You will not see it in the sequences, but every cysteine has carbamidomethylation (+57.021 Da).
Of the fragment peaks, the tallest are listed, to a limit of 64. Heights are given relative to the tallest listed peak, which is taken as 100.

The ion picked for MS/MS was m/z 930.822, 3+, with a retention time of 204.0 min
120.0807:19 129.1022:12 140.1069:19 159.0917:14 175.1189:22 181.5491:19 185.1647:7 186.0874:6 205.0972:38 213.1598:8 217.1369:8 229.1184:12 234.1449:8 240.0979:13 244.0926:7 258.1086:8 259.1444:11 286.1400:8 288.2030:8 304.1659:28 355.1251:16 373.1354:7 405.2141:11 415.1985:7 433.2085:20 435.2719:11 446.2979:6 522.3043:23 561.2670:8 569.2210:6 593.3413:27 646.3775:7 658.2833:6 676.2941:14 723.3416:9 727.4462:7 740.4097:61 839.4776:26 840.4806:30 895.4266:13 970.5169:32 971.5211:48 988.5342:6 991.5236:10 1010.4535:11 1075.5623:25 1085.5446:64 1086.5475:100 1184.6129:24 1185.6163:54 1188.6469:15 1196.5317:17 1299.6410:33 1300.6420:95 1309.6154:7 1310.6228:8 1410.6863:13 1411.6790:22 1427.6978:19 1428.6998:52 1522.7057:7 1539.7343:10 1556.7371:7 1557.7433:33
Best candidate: MITIDGK(prop)QIK(prop)LQIWDTAGQESFR
Probability correct: 0.35
Alternative assignments: another sequence or form (prob. 0.65)
Measured neutral mass: 2789.444 Da
Peak annotations: 175.1189 [y1]; 723.3416 [y6]; 895.4266 [y8]; 1010.4535 [y9]; 1196.5317 [y10]; 1309.6154 [y11]; 217.1369 [a2]; 120.0807 [immonium F]; 159.0917 [immonium W]; 1310.6228 [y11 isotope]

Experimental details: The study covers Escherichia coli and Homo sapiens. Recorded for this sample: strain: A549; material: cells; treatment: 4% formaldehyde fixation; dose: 1 mM labeling reagent; time: 30 min labeling; medium: Ham's F-12K with 10% FBS. The proteins had been digested by trypsin. Acquisition details: instrument Orbitrap Eclipse, fragmentation HCD.